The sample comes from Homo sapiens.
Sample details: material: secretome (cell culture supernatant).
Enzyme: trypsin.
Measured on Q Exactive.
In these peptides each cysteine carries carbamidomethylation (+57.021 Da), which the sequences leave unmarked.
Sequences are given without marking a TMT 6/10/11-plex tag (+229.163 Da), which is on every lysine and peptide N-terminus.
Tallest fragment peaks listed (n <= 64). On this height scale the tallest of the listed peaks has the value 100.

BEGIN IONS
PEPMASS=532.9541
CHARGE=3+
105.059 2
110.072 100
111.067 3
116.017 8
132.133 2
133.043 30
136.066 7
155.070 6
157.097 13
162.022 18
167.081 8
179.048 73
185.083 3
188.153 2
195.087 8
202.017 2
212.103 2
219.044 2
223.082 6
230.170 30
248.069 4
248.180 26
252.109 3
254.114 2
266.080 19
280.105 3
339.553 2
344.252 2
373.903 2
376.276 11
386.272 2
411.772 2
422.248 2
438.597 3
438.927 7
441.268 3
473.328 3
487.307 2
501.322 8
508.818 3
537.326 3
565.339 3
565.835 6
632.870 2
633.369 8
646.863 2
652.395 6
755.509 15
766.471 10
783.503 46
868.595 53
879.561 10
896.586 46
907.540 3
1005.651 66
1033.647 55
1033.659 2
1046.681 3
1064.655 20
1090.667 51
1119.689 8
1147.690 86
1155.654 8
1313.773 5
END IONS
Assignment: RVLGQLHGGPSSC
Certainty: 99%
Could also be: none
Modified residues: only the fixed ones | Monoisotopic mass: 1595.8405 Da | Error: -0.0 ppm | Intensity explained: 77% | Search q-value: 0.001 | Observed mass: 1595.840 Da | Peptide ends: one end was not made by the enzyme | Order not fixed by the main ion series: V2-Q5, P10-S11
Fragment annotation: imm H = 110.072, imm C(cam) = 133.043, y1 = 179.048, int. HG = 195.087, int. GGP = 212.103, cleaved tag = 230.170, y2-H2O = 248.069, int. HGG = 252.109, y2 = 266.080, b1 = 386.272, b7-NH3²⁺ = 508.818, b8-NH3²⁺ = 537.326, b9-H2O²⁺ = 565.339, b9-NH3²⁺ = 565.835, a5 = 755.509, b5-NH3 = 766.471, b5 = 783.503, a6 = 868.595, b6-NH3 = 879.561, b6 = 896.586, a7 = 1005.651, b7 = 1033.647, b8 = 1090.667, a9 = 1119.689, b9 = 1147.690, b11-H2O = 1313.773